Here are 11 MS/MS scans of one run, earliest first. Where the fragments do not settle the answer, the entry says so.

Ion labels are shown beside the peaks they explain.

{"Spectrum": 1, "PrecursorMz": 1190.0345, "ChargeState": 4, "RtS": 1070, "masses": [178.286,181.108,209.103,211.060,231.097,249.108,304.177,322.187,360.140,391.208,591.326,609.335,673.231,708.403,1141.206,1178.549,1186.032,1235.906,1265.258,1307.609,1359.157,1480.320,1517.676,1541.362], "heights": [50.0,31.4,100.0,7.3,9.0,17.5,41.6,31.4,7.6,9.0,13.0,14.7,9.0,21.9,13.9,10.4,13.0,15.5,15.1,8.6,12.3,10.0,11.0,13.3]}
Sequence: none found
Precursor neutral mass: 4756.109 Da

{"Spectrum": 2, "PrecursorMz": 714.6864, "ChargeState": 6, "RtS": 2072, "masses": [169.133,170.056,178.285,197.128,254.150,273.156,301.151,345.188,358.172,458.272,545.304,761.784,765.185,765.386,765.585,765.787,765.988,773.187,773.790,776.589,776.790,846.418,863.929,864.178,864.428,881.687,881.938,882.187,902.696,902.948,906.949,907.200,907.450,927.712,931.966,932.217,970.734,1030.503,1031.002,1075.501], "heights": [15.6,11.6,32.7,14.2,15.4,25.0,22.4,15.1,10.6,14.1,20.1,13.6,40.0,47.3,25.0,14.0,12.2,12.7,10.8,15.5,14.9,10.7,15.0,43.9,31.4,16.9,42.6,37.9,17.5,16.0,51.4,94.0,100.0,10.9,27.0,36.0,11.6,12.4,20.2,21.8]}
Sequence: unidentified
Precursor neutral mass: 4282.075 Da

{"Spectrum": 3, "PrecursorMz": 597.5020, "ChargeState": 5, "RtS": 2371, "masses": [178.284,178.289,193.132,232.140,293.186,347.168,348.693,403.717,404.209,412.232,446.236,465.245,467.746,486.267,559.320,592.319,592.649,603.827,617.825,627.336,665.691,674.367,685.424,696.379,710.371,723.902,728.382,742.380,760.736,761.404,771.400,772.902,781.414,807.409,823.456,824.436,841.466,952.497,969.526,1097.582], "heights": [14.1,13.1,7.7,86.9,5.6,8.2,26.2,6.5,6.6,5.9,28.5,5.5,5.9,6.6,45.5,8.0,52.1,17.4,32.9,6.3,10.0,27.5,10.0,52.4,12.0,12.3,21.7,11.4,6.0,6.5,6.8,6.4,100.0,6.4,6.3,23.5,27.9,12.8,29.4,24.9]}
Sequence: unidentified
Precursor neutral mass: 2982.474 Da

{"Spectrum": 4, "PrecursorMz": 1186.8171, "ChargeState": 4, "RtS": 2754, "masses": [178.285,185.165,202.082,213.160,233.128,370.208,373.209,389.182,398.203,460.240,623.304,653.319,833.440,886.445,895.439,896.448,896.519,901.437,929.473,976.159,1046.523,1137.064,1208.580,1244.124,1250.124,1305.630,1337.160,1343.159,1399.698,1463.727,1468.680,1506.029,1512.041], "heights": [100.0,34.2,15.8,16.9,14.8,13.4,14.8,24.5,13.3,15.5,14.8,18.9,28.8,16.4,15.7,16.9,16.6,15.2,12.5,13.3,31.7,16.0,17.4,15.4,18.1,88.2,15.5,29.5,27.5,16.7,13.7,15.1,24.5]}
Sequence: no peptide assigned
Precursor neutral mass: 4743.239 Da

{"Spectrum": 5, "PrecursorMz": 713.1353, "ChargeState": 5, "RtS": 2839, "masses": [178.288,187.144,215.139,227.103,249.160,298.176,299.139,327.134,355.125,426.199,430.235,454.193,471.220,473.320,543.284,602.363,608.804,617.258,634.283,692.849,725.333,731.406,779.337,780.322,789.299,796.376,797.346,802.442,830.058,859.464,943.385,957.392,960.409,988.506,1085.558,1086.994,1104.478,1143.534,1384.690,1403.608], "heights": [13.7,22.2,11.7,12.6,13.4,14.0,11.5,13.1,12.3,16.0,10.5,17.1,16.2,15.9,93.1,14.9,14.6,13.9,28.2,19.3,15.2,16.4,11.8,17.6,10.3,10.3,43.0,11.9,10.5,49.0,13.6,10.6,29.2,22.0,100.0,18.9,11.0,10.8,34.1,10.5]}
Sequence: no peptide assigned
Precursor neutral mass: 3560.640 Da

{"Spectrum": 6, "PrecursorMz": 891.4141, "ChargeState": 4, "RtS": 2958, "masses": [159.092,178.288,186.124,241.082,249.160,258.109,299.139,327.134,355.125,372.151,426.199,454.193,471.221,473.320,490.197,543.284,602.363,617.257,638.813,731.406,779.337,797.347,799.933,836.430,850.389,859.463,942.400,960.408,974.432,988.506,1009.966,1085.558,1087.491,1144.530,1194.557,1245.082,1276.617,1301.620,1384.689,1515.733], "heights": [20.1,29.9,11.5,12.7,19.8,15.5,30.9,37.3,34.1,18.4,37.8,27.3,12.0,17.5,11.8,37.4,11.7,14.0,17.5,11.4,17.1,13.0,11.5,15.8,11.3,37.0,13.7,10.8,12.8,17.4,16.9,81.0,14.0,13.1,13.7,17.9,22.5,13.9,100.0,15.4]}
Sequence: no peptide assigned
Precursor neutral mass: 3561.627 Da

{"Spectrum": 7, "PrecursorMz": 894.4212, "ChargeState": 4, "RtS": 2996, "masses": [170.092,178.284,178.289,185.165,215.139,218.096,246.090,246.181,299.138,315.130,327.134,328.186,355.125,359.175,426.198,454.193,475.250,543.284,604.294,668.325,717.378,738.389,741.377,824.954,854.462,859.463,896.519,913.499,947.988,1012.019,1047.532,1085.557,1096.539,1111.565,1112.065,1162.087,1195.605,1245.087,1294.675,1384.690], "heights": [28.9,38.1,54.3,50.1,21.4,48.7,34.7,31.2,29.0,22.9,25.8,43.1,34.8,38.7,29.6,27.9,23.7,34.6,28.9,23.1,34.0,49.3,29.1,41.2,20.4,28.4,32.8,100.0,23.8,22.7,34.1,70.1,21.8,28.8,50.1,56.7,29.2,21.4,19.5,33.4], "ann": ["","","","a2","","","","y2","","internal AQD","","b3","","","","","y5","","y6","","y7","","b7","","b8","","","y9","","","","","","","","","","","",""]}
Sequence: LVDVAQDLVVTEDDC[+57.0215]GTHEGIM[+15.9949]M[+15.9949]TPVIEGGDVK
Certainty: probable
PTMs: carbamidomethylation on C15, oxidation on M22 and oxidation on M23
Calculated monoisotopic mass: 3573.6525 Da
Precursor neutral mass: 3573.656 Da
Order taken from the database: L1-D3, V4-D7, V9-T24, P25-V26, G29-D31, V32-K33

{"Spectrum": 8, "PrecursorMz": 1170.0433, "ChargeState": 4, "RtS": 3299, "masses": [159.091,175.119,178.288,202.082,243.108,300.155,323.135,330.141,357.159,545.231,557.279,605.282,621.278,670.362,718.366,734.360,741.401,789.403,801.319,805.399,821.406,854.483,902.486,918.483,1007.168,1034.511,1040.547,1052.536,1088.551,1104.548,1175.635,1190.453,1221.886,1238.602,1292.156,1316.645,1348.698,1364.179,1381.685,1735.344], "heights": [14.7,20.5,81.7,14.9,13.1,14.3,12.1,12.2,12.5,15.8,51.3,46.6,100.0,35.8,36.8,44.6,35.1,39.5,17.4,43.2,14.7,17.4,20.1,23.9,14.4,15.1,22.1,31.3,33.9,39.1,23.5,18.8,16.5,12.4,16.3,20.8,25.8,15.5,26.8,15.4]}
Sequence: no confident match
Precursor neutral mass: 4676.144 Da

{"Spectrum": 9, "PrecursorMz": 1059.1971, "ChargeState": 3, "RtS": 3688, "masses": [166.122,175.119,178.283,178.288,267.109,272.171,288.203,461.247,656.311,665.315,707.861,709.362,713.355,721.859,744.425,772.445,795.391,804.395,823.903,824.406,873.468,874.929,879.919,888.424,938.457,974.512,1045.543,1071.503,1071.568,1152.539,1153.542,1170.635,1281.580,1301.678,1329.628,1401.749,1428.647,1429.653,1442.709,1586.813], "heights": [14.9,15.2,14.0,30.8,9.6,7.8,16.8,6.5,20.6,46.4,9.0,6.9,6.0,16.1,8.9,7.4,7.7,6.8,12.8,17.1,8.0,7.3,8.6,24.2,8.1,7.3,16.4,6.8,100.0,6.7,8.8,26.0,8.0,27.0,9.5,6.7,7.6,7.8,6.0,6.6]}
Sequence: no confident match
Precursor neutral mass: 3174.569 Da

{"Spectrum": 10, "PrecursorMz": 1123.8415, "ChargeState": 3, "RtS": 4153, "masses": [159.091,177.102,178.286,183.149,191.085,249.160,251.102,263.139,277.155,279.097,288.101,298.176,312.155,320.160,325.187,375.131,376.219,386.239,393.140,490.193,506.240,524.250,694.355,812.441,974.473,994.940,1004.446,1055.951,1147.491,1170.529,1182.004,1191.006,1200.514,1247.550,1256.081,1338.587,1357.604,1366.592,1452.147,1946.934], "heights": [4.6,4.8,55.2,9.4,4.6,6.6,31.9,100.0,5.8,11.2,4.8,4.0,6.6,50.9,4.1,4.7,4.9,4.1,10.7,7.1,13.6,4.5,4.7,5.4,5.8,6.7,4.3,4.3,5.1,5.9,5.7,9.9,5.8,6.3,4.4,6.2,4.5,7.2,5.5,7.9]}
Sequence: no confident match
Precursor neutral mass: 3368.503 Da

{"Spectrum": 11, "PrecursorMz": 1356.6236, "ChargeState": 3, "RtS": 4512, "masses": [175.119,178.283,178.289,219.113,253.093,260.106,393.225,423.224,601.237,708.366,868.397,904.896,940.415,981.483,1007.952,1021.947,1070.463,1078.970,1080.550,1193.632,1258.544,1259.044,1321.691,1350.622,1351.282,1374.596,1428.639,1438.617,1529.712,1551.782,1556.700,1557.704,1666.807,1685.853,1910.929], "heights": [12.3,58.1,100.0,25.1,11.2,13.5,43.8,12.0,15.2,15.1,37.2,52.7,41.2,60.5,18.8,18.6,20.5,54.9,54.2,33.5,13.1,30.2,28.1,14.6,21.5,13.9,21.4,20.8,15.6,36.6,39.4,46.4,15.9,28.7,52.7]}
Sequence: no peptide assigned
Precursor neutral mass: 4066.849 Da

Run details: The biological source of the sample is Escherichia coli. The study develops and validates false-discovery-rate estimation for protein-protein interactions identified by crosslinking mass spectrometry in E. coli. In this dataset, complexes affinity-purified from E. coli K12 strains with endogenously SPA-tagged RpoB, NusG or YacL were crosslinked with the photoactivatable crosslinker sulfo-SDA. Crosslinked peptides were separated by size exclusion and acquired per fraction in duplicate injections to map the binding site of YacL on RNA polymerase. The peptides result from digestion with trypsin. MS/MS acquired on Orbitrap Fusion Lumos.